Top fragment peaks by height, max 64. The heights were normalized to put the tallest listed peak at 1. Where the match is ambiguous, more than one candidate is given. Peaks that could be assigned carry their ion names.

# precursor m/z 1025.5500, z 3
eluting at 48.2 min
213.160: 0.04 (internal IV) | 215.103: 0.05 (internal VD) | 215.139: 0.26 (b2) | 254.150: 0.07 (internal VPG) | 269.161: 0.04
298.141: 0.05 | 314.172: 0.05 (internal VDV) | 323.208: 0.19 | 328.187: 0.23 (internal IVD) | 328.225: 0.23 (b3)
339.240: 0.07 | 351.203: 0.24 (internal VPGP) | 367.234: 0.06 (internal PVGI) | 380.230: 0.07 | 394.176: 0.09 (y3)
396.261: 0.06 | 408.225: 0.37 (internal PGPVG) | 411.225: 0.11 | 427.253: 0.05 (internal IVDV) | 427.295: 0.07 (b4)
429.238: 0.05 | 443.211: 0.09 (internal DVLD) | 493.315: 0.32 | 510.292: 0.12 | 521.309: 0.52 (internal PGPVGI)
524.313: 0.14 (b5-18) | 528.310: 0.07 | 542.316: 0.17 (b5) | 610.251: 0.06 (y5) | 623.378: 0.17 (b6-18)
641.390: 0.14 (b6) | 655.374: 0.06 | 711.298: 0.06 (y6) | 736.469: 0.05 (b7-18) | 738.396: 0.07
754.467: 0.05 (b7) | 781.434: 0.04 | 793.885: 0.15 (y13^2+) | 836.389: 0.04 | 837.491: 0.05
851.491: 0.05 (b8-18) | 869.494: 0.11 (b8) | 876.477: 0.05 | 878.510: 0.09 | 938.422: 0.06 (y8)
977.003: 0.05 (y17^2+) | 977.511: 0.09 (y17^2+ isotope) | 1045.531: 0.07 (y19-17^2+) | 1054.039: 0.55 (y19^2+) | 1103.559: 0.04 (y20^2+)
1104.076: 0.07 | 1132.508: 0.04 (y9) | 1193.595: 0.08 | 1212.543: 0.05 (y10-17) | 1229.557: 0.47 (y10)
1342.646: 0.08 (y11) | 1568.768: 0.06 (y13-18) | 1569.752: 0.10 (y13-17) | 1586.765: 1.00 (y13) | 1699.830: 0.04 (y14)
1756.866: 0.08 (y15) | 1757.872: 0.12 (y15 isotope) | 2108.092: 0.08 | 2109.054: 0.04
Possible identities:
- TIIVDVLDVPGPVGIPFLPH(cam)NLTTDSC(cam)K, probable
Mods: carbamidomethylation on H20 and carbamidomethylation on C27
Molecular formula: C139H224N34O42S
Theoretical neutral mass: 3073.6158 Da
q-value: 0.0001
Observed mass: 3073.628 Da
Stretches of unproven order: T1-I2, P10-G11, P12-V13, P16-F17, N21-L22, T24-D25, S26-K28

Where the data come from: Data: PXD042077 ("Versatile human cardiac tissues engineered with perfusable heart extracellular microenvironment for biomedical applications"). Biological source: Sus scrofa domesticus. Decellularized porcine heart extracellular matrix (HEM) hydrogel, used as a scaffold for engineered human cardiac tissues, was profiled by bottom-up proteomics. The design tests reproducibility across production batches from one donor (A#1–A#3) and across different donor hearts (A, B, C). Recorded for this sample: material: decellularized heart extracellular matrix hydrogel. Proteins were proteolysed with trypsin. Fragment spectra were generated by HCD and measured on Q Exactive HF.